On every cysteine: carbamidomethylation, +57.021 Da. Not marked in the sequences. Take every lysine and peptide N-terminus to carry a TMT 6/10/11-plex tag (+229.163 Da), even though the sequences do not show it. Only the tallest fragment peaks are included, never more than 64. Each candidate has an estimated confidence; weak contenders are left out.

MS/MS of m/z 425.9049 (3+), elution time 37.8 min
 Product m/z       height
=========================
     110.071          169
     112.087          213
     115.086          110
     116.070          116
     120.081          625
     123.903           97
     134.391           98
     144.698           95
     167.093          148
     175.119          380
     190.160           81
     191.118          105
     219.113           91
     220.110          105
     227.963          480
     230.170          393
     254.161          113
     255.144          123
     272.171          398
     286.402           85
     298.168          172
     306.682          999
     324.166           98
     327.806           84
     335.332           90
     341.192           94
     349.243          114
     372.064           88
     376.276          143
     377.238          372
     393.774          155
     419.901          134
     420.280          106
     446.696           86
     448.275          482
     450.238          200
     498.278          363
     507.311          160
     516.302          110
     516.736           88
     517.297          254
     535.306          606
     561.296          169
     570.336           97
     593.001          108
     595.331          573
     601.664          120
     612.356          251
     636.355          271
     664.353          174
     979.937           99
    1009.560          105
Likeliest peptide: FASEPSRPR, probability 99%
Precursor mass error: -0.4 ppm
Share of listed intensity explained: 69%
Bond coverage: 6 of 8
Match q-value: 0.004
Organism: Drosophila melanogaster
Specificity: one end was not made by the enzyme
Order not shown by the fragments: P5-R7
Peak identities: 112.087 immonium R-NH3 | 120.081 immonium F | 175.119 y1 | 230.170 whole tag | 254.161 y2-H2O | 255.144 y2-NH3 | 272.171 y2 | 298.168 y5-NH3^2 | 306.682 y5^2 | 341.192 internal PSR | 349.243 a1 | 377.238 b1 | 419.901 p-H2O^3 | 420.280 a2 | 448.275 b2 | 450.238 y8^2 | 498.278 y4-NH3 | 507.311 a3 | 517.297 b3-H2O | 535.306 b3 | 595.331 y5-NH3 | 612.356 y5 | 636.355 a4 | 664.353 b4

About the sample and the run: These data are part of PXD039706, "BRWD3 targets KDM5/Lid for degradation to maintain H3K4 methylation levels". The sample was sourced from Drosophila melanogaster. Sample details: material: embryos; time: 18-24 h after egg laying; extract: anti-HA immunoprecipitation; mixed conditions: BRWD3-HA IP and Oregon-R control IP, 3 replicates each. The peptides come from proteins digested with trypsin. Run on Orbitrap Fusion, fragmented with HCD.